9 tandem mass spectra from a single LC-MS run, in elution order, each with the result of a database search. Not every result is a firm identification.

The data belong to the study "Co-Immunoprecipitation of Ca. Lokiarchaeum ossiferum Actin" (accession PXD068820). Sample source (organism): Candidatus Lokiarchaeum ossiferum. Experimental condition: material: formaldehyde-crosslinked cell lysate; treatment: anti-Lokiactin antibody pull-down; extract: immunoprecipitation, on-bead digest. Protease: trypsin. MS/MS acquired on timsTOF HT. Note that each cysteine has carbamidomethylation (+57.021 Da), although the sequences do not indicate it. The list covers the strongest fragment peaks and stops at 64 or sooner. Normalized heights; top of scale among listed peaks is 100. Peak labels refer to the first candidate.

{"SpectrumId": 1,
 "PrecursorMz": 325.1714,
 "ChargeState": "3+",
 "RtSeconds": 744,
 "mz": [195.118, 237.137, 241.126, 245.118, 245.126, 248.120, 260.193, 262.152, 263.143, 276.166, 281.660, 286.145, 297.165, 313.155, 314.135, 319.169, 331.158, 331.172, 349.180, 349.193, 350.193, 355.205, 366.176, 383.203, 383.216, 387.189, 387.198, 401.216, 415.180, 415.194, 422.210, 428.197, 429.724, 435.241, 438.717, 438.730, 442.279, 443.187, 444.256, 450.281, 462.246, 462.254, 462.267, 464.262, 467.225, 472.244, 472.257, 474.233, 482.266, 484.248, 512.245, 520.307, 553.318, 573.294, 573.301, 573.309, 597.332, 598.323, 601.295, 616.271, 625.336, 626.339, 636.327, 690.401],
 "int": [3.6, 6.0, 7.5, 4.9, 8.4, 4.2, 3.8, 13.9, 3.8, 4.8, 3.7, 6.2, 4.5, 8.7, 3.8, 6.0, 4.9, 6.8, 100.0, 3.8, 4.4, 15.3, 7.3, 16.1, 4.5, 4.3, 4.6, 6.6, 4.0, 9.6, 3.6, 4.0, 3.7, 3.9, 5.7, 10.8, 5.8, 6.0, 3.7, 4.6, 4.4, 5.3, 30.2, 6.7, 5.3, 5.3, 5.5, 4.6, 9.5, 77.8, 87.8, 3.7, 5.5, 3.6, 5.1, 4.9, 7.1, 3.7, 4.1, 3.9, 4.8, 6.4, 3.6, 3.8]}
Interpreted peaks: [(262.152, "y2 +SR"), (349.180, "y3 +S"), (462.267, "y4 +L"), (438.730, "y7^2+ +REE"), (383.203, "b3 +PRE"), (512.245, "b4 +E"), (625.336, "b5 +L"), (245.126, "y2-NH3"), (331.172, "y3-H2O"), (444.256, "y4-H2O"), (573.301, "y5-H2O"), (429.724, "y7-H2O^2+"), (237.137, "b2-NH3"), (366.176, "b3-NH3"), (355.205, "a3"), (484.248, "a4"), (597.332, "a5"), (319.169, "prec-H2O^3+"), (415.194, "int. REE")]
Putative peptide: PREELSSR (0.99)
PTMs: none; Precursor mass error: -6.6 ppm; Explained intensity: 66%; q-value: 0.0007; Cleavage: one end was not made by the enzyme; Order taken from the database: R2-E3, S7-R8

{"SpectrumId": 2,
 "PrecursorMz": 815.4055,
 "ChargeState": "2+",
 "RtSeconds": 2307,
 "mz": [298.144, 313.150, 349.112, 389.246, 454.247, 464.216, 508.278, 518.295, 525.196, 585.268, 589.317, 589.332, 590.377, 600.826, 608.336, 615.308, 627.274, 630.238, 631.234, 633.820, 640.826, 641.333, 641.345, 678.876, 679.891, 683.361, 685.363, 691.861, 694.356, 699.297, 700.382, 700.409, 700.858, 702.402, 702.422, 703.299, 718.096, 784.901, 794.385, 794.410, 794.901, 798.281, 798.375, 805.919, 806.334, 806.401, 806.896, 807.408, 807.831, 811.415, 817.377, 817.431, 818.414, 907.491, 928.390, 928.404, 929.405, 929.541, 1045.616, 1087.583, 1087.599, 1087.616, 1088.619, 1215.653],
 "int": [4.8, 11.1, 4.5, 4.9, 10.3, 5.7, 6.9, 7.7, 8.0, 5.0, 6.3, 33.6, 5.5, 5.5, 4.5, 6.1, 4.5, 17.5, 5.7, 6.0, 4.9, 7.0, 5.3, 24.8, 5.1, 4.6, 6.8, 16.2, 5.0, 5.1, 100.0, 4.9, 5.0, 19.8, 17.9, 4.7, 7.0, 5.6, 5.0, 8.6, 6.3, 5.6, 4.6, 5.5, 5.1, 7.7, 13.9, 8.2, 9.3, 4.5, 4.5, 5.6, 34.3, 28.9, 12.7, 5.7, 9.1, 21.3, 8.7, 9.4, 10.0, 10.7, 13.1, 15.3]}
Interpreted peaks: [(389.246, "y3 +AK(carb)K"), (518.295, "y4 +E"), (589.332, "y5 +A"), (702.422, "y6 +L"), (929.541, "y8 +NL"), (1087.616, "y10 +SA"), (608.336, "y11^2+ +Q"), (700.382, "y13^2+ +PS"), (630.238, "b6"), (928.404, "b9 +ANL"), (691.861, "y13-NH3^2+"), (525.196, "b5-H2O"), (798.281, "b8-NH3"), (806.401, "prec-H2O^2+"), (806.896, "prec-NH3^2+"), (313.150, "int. PSQ"), (585.268, "int. PSQSAN"), (1088.619, "y10 isotope")]
Putative peptide: DDPSQSANLLAEAK(carb)K (0.75); or DDPSQSANLLAEAKK(carb) (0.15)
These differ only in where the modification sits.
Taxon: Staphylococcus aureus

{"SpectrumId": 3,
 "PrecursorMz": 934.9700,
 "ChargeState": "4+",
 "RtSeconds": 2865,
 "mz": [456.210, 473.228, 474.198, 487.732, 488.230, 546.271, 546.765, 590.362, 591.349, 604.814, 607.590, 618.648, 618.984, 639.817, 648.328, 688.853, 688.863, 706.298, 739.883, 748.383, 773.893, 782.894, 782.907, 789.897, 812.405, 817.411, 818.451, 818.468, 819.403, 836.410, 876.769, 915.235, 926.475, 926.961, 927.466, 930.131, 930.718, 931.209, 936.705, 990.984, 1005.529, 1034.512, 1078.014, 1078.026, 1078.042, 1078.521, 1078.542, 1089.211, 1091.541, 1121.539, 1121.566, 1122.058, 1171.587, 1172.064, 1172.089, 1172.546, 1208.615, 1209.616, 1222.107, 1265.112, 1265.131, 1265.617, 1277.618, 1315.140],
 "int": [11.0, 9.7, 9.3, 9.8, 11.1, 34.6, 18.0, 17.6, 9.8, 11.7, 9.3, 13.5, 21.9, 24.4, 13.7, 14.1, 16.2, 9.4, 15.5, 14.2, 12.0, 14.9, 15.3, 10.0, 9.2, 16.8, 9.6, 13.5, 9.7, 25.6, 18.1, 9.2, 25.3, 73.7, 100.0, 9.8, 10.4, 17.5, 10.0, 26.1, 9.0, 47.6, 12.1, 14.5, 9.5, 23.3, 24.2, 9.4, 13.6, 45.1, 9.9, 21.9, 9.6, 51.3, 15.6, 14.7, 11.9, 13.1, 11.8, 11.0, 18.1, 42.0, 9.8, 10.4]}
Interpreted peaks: [(926.475, "y17^2+"), (990.984, "y18^2+ +Q(deam)"), (1034.512, "y19^2+ +S"), (1078.026, "y20^2+ +S"), (1121.539, "y21^2+ +S"), (1172.064, "y22^2+ +T"), (1265.112, "y24^2+ +SV"), (876.769, "y25^3+ +V"), (473.228, "b5"), (836.410, "b8 +YSL"), (1208.615, "b12"), (688.863, "y13-H2O^2+"), (456.210, "b5-NH3"), (706.298, "b7-NH3"), (1091.541, "b11-H2O"), (1277.618, "b13-H2O"), (930.718, "prec-NH3^4+"), (1078.521, "y20^2+ isotope"), (1209.616, "b12 isotope")]
Putative peptide: QSSGLYSLSSVVSVTSSSQ(deam)PVTCNVAHPATNTKVDK (0.35); or QSSGLYSLSSVVSVTSSSQPVTCN(deam)VAHPATNTKVDK (0.25); or QSSGLYSLSSVVSVTSSSQPVTCNVAHPATN(deam)TKVDK (0.10); or anything else (0.30)
These differ only in where the modification sits.

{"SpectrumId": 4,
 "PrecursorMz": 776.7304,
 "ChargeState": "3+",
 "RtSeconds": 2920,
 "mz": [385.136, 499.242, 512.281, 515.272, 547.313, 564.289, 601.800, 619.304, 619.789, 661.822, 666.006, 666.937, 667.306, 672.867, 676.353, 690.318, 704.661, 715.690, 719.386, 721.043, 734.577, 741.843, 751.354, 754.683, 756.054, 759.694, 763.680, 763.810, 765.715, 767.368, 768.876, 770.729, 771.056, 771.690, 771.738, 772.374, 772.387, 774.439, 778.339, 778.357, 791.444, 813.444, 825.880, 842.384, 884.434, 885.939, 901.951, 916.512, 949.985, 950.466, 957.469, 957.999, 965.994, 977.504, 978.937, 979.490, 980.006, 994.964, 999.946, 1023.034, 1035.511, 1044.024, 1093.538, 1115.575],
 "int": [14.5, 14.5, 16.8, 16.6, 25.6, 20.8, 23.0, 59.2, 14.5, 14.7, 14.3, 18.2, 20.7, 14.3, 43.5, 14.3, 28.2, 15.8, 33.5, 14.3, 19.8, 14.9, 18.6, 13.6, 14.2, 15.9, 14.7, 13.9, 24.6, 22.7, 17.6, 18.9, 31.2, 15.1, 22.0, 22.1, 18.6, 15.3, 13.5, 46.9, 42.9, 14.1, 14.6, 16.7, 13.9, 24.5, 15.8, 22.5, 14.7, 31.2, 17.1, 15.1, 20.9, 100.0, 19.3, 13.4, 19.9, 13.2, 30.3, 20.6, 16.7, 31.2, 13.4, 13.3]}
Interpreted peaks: [(791.444, "y6"), (977.504, "y8 +GE"), (979.490, "y16^2+"), (619.304, "b10^2+"), (768.876, "b13^2+ +IGE"), (770.729, "prec-NH3^3+")]
Putative peptide: IQQVLHTCEQIGEFNLIER at M+1 (0.45); or anything else (0.55)

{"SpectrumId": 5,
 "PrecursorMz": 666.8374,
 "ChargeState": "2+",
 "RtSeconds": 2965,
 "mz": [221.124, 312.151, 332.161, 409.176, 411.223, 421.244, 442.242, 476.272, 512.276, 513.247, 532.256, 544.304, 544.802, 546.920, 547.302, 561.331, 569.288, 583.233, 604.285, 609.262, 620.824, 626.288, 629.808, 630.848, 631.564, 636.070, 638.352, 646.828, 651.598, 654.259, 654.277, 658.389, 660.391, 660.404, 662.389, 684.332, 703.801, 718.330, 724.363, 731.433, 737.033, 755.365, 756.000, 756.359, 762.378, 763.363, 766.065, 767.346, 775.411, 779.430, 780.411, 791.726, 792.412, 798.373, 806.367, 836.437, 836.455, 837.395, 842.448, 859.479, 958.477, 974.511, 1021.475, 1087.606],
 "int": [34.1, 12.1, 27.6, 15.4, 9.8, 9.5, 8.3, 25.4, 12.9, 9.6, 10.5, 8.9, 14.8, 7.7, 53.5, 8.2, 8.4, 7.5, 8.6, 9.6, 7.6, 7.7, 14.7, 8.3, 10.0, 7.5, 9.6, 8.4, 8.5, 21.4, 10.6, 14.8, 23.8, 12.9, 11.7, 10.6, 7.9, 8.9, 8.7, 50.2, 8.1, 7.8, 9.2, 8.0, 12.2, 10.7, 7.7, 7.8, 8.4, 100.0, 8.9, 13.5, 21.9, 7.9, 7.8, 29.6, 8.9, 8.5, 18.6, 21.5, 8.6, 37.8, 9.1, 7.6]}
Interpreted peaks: [(476.272, "y4"), (547.302, "y5 +A"), (660.391, "y6 +L"), (731.433, "y7 +A"), (859.479, "y8 +Q"), (974.511, "y9 +D"), (1087.606, "y10 +L"), (544.304, "y10^2+"), (842.448, "y8-NH3"), (421.244, "y8-H2O^2+"), (583.233, "b5-H2O"), (654.277, "b6-H2O"), (767.346, "b7-H2O"), (544.802, "y10^2+ isotope")]
Putative peptide: EDLDQALASIEK at M+1 (0.99)
PTMs: none; Explained intensity: 31%; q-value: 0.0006; Taxon: Candidatus Lokiarchaeum; Order taken from the database: E1-D2, S9-K12

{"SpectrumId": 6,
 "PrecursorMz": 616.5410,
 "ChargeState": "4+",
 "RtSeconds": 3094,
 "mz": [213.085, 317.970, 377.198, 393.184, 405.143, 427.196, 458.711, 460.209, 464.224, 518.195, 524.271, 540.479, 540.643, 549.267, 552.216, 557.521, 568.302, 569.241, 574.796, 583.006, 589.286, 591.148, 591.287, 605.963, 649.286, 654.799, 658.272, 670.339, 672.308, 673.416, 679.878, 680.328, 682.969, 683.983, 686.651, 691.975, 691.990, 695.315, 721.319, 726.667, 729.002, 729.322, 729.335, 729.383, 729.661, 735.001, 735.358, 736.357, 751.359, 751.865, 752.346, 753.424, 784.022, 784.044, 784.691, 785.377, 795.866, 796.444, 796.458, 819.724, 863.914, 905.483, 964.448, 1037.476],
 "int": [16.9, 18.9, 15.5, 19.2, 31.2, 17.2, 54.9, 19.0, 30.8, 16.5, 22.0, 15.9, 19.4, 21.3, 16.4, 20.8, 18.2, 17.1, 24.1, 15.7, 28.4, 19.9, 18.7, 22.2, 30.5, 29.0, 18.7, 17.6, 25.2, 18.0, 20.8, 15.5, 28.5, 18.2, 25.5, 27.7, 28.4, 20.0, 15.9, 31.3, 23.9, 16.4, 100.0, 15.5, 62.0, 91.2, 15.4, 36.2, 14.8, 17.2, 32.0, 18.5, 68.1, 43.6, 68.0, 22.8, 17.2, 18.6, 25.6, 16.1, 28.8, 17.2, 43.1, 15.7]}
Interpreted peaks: nothing assigned
Putative peptide: unassigned

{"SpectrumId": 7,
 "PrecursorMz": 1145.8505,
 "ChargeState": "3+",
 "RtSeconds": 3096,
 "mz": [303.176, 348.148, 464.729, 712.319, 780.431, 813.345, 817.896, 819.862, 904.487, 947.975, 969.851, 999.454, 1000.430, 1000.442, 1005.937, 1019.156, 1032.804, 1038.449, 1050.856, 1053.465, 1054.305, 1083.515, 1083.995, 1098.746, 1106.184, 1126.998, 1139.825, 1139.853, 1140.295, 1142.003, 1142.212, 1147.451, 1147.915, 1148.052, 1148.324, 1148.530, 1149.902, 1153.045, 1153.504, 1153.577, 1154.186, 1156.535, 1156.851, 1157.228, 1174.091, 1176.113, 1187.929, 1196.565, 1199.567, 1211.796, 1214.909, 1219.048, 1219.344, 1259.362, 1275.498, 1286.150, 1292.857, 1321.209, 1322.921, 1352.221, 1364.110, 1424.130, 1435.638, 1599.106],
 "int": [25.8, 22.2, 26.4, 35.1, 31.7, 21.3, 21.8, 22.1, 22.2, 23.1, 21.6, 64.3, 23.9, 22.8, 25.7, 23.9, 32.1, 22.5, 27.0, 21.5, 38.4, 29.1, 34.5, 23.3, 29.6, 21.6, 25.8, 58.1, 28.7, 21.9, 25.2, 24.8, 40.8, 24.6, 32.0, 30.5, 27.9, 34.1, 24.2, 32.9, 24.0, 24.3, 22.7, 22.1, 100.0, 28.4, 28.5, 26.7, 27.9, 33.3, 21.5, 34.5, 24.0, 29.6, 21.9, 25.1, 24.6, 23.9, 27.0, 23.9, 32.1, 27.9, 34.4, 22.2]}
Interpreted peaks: nothing assigned
Putative peptide: no reliable match

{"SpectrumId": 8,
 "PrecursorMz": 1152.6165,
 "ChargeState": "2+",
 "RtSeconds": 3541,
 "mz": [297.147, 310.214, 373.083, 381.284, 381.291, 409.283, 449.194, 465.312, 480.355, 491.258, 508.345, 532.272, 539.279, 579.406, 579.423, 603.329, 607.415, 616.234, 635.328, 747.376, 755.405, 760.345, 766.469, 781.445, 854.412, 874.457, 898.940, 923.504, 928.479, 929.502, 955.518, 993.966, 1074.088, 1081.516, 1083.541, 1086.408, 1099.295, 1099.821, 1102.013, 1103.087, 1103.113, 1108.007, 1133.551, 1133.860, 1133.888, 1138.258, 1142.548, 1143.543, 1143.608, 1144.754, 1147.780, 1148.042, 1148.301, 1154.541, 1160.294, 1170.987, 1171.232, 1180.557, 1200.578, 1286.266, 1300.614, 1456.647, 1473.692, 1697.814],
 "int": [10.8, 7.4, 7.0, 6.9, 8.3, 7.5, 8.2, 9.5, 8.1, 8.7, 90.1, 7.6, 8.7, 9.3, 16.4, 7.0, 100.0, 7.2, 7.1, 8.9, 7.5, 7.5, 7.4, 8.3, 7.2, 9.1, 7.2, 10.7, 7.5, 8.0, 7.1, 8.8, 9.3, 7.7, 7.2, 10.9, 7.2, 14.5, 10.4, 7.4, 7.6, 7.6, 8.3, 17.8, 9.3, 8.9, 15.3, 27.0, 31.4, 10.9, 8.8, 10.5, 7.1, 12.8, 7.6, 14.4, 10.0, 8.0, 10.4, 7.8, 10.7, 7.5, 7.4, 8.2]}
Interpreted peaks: nothing assigned
Putative peptide: not identified

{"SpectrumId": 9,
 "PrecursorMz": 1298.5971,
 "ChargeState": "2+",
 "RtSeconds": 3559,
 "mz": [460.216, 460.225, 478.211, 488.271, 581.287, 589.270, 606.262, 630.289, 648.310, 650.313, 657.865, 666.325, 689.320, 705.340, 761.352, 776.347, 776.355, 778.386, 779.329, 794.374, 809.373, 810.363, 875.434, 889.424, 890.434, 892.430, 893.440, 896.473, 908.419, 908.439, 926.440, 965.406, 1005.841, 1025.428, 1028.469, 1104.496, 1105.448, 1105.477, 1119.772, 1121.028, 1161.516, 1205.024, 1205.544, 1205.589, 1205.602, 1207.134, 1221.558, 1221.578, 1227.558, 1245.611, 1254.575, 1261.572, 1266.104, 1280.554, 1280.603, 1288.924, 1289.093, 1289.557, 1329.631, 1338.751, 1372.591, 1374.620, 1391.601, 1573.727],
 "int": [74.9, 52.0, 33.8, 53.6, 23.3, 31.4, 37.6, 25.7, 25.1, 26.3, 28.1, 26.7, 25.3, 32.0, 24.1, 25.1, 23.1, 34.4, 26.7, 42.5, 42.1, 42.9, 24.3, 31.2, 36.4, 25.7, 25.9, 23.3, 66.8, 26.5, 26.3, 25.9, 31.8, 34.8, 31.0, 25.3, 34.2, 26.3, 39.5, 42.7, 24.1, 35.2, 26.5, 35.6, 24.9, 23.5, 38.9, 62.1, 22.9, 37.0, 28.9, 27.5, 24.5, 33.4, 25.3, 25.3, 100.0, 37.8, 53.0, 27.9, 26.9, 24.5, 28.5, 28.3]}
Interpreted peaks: [(1372.591, "y11"), (1205.589, "b11-NH3"), (1289.093, "prec-NH3^2+")]
Putative peptide: QIFAKEYGGDLEFM(ox)EDIGMEQK at M+2 (0.50); or QIFAKEYGGDLEFMEDIGM(ox)EQK at M+2 (0.05); or anything else (0.45)
These differ only in where the modification sits.